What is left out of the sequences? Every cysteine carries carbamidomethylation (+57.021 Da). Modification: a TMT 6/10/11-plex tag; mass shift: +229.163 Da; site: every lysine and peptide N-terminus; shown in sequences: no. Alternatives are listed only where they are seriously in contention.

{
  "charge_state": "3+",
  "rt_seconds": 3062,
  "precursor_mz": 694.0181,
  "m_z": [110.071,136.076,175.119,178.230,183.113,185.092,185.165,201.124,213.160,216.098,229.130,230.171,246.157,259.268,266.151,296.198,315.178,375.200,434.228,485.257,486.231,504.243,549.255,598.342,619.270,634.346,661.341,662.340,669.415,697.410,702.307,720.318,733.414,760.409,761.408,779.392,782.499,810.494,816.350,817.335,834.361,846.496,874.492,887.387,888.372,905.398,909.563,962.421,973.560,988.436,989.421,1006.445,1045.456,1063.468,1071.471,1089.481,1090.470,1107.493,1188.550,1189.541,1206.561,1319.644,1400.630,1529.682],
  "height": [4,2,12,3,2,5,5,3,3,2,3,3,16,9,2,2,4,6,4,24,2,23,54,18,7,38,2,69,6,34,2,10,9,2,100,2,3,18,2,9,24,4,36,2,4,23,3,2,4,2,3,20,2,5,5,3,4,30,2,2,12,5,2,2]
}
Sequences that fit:
#1 GM[Oxidation]DIVIVTTANTDEEAR: firm
Modifications: oxidation on M2
Elemental formula: C83[13C]4H147N22[15N]O33S
Backbone bonds with an ion: 15 of 16
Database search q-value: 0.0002
Protein: Large ribosomal subunit protein uL5 (rplE, P12877)
Residues: 151-167
Taxon: Bacillus subtilis
Neutral mass: 2079.032 Da
Fragment assignments: 175.119 -> y1; 183.113 -> VT-18 internal; 185.165 -> IV-28 internal; 201.124 -> VT internal; 213.160 -> IV internal; 216.098 -> NT internal; 229.130 -> y2-17; 230.171 -> intact tag; 246.157 -> y2; 375.200 -> y3; 434.228 -> b2; 485.257 -> b3-64; 486.231 -> y4-18; 504.243 -> y4; 549.255 -> b3; 598.342 -> b4-64; 619.270 -> y5; 634.346 -> a4; 662.340 -> b4; 697.410 -> b5-64; 702.307 -> y6-18; 720.318 -> y6; 733.414 -> a5; 761.408 -> b5; 810.494 -> b6-64; 816.350 -> y7-18; 817.335 -> y7-17; 834.361 -> y7; 846.496 -> a6; 874.492 -> b6; 887.387 -> y8-18; 888.372 -> y8-17; 905.398 -> y8; 909.563 -> b7-64; 973.560 -> b7; 988.436 -> y9-18; 989.421 -> y9-17; 1006.445 -> y9; 1089.481 -> y10-18; 1090.470 -> y10-17; 1107.493 -> y10; 1188.550 -> y11-18; 1189.541 -> y11-17; 1206.561 -> y11; 1319.644 -> y12

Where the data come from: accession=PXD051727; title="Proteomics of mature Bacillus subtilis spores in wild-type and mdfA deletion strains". This sample is of Bacillus subtilis PY79 origin. Sample details: strain: PY79; material: mature spores; extract: high pH reversed-phase peptide fraction; fraction: 1. Digestion: trypsin. The measurements were made on Orbitrap Fusion.